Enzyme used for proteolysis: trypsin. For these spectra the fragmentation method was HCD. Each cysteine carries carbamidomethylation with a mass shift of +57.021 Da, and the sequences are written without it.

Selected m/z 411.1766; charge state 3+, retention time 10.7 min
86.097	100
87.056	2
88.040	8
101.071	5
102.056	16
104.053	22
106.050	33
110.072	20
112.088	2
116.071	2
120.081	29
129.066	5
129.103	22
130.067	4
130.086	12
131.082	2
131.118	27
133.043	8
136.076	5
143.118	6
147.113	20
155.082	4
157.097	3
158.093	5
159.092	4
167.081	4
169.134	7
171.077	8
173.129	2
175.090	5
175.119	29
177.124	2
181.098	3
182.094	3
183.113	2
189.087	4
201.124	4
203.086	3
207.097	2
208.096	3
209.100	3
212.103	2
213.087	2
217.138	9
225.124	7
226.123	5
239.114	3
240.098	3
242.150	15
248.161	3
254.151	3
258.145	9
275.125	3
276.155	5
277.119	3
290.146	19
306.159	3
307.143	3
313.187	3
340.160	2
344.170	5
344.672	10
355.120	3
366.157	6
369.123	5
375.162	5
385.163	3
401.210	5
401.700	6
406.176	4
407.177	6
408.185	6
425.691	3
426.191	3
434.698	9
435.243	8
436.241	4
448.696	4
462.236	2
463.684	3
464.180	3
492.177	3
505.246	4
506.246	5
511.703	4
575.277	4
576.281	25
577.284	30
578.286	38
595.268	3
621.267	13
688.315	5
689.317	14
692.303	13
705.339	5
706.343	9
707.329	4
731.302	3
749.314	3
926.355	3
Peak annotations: 106.05 [y1 +S], 207.10 [y2 +T], 157.10 [b2 +VG], 749.31 [b7], 375.16 [b7(2+)], 448.70 [b8(2+) +F], 88.04 [y1-H2O], 189.09 [y2-H2O], 731.30 [b7-H2O], 366.16 [b7-H2O(2+)], 129.10 [a2], 102.06 [imm E], 110.07 [imm H], 120.08 [imm F], 133.04 [imm C(cam)]
Sequences that fit:
1. VGCHHGTFETS - 0.60
2. something else - 0.40
Precursor neutral mass: 1230.508 Da